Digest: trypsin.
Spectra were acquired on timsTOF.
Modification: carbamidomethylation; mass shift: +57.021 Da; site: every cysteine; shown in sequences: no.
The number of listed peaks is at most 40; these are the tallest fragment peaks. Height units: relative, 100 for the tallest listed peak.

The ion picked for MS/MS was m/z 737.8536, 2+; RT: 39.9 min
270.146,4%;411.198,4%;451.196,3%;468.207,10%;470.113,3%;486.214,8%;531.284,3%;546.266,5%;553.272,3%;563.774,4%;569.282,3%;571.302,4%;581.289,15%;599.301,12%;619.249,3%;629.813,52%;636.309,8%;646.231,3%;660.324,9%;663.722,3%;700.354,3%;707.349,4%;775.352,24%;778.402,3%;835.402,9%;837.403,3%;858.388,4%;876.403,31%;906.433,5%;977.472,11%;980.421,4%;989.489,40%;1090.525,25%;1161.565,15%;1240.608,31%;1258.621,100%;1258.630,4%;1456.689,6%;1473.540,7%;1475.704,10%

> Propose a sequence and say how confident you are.
TDPATLTDEEINR - 99%

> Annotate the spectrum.
629.813 y11²⁺, 989.489 y8, 1240.608 y11-H2O, 876.403 y7, 1090.525 y9, 775.352 y6, 581.289 y10²⁺, 1161.565 y10, 599.301 b6, 468.207 b5-H2O, 660.324 y5, 486.214 b5, 571.302 a6, 858.388 y7-H2O, 270.146 int. PAT, 1258.630 y11, 700.354 b7, 531.284 y4

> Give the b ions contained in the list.
b5, b6 and b7.

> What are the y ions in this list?
y4, y5, y6, y7, y8, y9, y10 and y11.

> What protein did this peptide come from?
C-1-tetrahydrofolate synthase, cytoplasmic (MTHFD1, A4FUD0), residues 505 to 517.

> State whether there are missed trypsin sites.
Count: 0.